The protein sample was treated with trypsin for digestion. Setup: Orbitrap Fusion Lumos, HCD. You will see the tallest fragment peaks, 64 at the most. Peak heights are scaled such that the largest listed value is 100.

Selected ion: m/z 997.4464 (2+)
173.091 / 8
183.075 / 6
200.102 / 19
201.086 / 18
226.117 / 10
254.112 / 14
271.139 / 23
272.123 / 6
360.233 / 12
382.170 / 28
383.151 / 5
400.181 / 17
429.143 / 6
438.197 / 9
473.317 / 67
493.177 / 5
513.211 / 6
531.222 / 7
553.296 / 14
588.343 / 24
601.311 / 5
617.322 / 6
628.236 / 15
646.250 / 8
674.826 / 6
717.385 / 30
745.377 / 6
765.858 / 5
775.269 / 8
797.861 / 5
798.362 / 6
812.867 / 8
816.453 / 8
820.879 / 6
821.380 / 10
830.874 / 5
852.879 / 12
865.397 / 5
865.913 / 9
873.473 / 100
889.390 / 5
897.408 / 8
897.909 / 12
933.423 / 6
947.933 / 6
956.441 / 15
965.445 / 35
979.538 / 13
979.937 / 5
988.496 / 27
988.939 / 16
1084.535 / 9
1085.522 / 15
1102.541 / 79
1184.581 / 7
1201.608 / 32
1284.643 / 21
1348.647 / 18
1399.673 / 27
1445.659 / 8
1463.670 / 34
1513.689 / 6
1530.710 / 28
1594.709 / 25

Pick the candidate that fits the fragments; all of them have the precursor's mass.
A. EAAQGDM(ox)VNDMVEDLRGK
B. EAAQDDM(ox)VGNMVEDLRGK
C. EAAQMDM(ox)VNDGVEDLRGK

Candidate C, EAAQMDM(ox)VNDGVEDLRGK.

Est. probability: 99%
Fragment annotation:
m/z 360.23: y3
m/z 473.32: y4
m/z 588.34: y5
m/z 717.39: y6
m/z 816.45: y7
m/z 873.47: y8
m/z 988.50: y9
m/z 1102.54: y10
m/z 1201.61: y11
m/z 601.31: y11^2+
m/z 1348.65: y12
m/z 674.83: y12^2+
m/z 1463.67: y13
m/z 1594.71: y14
m/z 797.86: y14^2+
m/z 897.41: y16^2+
m/z 201.09: b2
m/z 272.12: b3
m/z 400.18: b4
m/z 531.22: b5
m/z 646.25: b6
m/z 1084.54: y10-H2O
m/z 1085.52: y10-NH3
m/z 1184.58: y11-NH3
m/z 1284.64: y12-CH4SO
m/z 1399.67: y13-CH4SO
m/z 1445.66: y13-H2O
m/z 1530.71: y14-CH4SO
m/z 765.86: y14-CH4SO^2+
m/z 852.88: y15-H2O^2+
m/z 183.08: b2-H2O
m/z 254.11: b3-H2O
m/z 382.17: b4-H2O
m/z 383.15: b4-NH3
m/z 513.21: b5-H2O
m/z 628.24: b6-H2O
m/z 775.27: b7-H2O
m/z 173.09: a2
m/z 965.45: p-CH4SO^2+
m/z 988.94: p-NH3^2+
m/z 200.10: int. AQ
m/z 271.14: int. AAQ
m/z 493.18: int. MDM(ox)V
m/z 798.36: y14^2+ isotope
m/z 897.91: y16^2+ isotope